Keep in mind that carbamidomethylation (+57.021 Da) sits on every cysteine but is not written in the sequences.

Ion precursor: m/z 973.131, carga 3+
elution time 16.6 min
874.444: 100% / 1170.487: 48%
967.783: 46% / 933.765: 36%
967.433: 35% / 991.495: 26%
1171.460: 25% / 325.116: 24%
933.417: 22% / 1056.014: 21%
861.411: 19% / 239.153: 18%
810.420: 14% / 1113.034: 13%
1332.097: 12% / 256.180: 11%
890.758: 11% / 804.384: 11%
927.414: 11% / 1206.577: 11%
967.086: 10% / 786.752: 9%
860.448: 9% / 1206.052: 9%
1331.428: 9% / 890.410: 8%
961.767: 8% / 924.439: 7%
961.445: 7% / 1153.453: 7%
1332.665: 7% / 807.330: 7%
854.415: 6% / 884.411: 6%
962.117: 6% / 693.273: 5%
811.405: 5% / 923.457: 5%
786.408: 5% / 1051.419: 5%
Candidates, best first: {"VRPPQEEQEREQLQPHENGEGNSET": "90%"}
Modified residues: none | Chemical formula: C118H185N39O48 | Monoisotopic mass: 2916.3234 Da | Intensity explained: 47% | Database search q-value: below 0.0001 | Protein: Integrin alpha-V (ITGAV, P06756) | Precursor neutral mass: 2916.371 Da | Order taken from the database: V1-R2, P3-L13, P15-H16, G19-E20, G21-T25
Peak assignments: y7 = 693.273, y11 = 1170.487, b2 = 256.180, b13++ = 810.420, b14++ = 874.444, b16++ = 991.495, b17++ = 1056.014, b18++ = 1113.034, b20++ = 1206.052, y11-NH3 = 1153.453, b2-NH3 = 239.153, precursor-NH3+++ = 967.433

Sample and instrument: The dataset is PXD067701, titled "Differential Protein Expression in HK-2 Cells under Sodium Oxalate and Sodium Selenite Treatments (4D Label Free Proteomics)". The sample was taken from Homo sapiens. Digestion was done with trypsin. Peptides were fragmented with HCD and the spectra were recorded on Q Exactive.